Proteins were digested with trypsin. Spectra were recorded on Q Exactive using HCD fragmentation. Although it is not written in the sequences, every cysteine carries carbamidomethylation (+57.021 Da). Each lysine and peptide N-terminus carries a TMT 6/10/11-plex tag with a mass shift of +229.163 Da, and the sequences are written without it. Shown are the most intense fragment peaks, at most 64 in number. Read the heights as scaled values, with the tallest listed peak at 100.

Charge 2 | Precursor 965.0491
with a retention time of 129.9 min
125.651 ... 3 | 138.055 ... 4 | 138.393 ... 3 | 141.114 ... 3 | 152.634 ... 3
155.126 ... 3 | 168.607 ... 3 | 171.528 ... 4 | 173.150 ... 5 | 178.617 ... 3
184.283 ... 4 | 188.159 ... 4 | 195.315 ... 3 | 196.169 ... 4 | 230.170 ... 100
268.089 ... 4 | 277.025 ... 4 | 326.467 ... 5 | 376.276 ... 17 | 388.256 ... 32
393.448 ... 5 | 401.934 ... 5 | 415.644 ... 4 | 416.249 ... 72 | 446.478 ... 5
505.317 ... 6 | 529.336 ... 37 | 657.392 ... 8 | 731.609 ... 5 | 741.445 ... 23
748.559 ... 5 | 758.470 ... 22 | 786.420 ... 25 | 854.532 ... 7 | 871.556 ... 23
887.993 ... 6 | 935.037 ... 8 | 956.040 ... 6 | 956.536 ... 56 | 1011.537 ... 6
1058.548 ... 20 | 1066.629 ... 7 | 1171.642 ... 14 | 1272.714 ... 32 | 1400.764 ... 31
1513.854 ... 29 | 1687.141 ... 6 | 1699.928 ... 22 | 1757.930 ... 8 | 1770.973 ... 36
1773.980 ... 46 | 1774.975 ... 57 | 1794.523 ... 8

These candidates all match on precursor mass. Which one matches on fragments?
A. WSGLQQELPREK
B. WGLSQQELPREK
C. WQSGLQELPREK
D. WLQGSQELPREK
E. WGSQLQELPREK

Choose D, WLQGSQELPREK. The matched b and y ions number 8 for A, 8 for B, 8 for C, 12 for D and 8 for E.

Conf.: 99%
Assignments: 376.276 = y1, 505.317 = y2, 758.470 = y4, 871.556 = y5, 1272.714 = y9, 1400.764 = y10, 1513.854 = y11, 416.249 = b1, 529.336 = b2, 657.392 = b3, 1058.548 = b7, 1171.642 = b8, 741.445 = y4-NH3, 854.532 = y5-NH3, 388.256 = a1, 956.040 = prec-H2O++, 956.536 = prec-NH3++, 230.170 = whole tag